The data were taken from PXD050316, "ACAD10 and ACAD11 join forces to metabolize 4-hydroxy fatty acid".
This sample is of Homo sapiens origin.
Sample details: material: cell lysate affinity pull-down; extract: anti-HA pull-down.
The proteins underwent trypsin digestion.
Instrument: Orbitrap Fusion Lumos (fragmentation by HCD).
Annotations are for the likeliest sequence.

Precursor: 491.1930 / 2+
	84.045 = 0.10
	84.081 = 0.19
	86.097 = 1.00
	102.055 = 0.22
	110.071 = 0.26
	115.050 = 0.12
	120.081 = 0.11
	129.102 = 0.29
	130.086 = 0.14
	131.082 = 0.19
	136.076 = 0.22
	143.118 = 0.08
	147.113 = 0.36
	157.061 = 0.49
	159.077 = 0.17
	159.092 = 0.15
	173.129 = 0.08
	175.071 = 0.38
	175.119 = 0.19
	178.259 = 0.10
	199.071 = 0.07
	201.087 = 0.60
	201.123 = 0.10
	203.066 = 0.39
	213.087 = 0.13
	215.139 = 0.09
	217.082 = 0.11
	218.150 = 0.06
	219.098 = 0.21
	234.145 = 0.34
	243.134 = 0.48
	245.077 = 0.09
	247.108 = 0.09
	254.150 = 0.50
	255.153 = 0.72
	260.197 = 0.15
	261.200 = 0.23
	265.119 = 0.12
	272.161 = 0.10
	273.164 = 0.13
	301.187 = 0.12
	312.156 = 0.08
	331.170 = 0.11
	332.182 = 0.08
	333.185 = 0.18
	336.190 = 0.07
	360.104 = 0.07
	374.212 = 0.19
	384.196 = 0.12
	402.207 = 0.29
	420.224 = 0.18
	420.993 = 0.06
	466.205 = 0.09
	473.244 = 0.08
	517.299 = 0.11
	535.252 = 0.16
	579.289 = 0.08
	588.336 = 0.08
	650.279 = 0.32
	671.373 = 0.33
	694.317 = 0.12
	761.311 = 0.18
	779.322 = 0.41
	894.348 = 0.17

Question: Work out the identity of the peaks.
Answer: 84.05 = immonium E-H2O, 84.08 = immonium K-NH3, 102.06 = immonium E, 129.10 = y1-H2O, 130.09 = y1-NH3, 147.11 = y1, 159.09 = immonium W, 175.07 = a2, 203.07 = b2, 234.15 = y2, 360.10 = DED internal, 420.22 = y3, 535.25 = y4, 650.28 = y5, 761.31 = y6-H2O, 779.32 = y6, 894.35 = y7

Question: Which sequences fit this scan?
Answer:
  SDEDDWSK (firm)

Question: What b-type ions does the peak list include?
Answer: b2.

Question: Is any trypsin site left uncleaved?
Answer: No, none.

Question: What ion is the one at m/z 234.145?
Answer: The annotation at m/z 234.145 is y2, which stands for the last 2 residues (SK), charge 1+.

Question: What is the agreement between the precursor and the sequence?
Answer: The m/z should be 491.1934 in theory, so the error is -0.9 ppm.